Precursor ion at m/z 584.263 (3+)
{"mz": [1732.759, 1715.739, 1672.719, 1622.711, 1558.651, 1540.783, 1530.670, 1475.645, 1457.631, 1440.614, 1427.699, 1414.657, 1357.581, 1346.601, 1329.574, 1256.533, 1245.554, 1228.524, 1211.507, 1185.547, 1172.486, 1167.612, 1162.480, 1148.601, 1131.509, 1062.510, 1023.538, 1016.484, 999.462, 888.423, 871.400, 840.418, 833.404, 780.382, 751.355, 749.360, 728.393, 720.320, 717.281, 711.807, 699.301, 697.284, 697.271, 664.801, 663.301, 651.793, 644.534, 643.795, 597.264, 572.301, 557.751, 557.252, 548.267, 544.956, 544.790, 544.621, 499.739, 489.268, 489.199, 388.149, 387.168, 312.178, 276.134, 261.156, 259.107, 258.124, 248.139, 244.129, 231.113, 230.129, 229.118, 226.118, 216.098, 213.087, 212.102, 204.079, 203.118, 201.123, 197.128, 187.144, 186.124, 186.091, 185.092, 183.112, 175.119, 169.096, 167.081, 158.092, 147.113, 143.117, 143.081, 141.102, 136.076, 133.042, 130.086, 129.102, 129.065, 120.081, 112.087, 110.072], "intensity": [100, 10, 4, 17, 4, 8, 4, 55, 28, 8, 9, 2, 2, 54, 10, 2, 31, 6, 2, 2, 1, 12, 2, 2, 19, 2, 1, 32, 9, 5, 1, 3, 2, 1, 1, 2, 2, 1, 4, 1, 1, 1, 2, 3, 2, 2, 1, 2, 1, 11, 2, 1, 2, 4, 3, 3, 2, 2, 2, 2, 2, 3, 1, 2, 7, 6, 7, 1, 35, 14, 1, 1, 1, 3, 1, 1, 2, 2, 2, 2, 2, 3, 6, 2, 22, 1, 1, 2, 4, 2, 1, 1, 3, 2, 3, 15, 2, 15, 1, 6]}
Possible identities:
#1 QFETNDQC(cam)RPYHR | 0.99
Modifications: carbamidomethylation on C8
Molecular formula: C73H107N25O24S
Theoretical neutral mass: 1749.7642 Da
Matched intensity: 52%
Bond coverage: 10 of 12
Fragment annotation: 175.119 [y1], 312.178 [y2], 728.393 [y5], 888.423 [y6], 1016.484 [y7], 1131.509 [y8], 1245.554 [y9], 1346.601 [y10], 1475.645 [y11], 1622.711 [y12], 276.134 [b2], 158.092 [y1-NH3], 871.400 [y6-NH3], 999.462 [y7-NH3], 557.252 [y8-H2O^2], 557.751 [y8-NH3^2], 1228.524 [y9-NH3], 1329.574 [y10-NH3], 664.801 [y10-H2O^2], 1457.631 [y11-H2O], 258.124 [b2-H2O], 259.107 [b2-NH3], 387.168 [b3-H2O], 388.149 [b3-NH3], 489.199 [b4-NH3], 717.281 [b6-H2O], 1558.651 [b12-H2O], 248.139 [a2], 216.098 [internal TN], 110.072 [Imm-H], 112.087 [Imm-R-NH3], 120.081 [Imm-F], 133.042 [Imm-C(cam)], 136.076 [Imm-Y]

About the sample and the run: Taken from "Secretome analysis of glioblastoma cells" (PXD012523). The analysed material came from Homo sapiens. The study asks which proteins glioblastoma cells secrete under hypoxia in a PERK-dependent way. Conditioned serum-free media from LN308 cells were collected after 72 h under hypoxia or normoxia, with or without the PERK inhibitor GSK2606414, and analysed by label-free shotgun proteomics. Experimental condition: strain: LN308 glioblastoma cell line; material: conditioned medium (secretome); medium: serum-free DMEM; extract: ethanol-precipitated proteins, tryptic digest. Digestion: trypsin. Analysis was carried out on Q Exactive.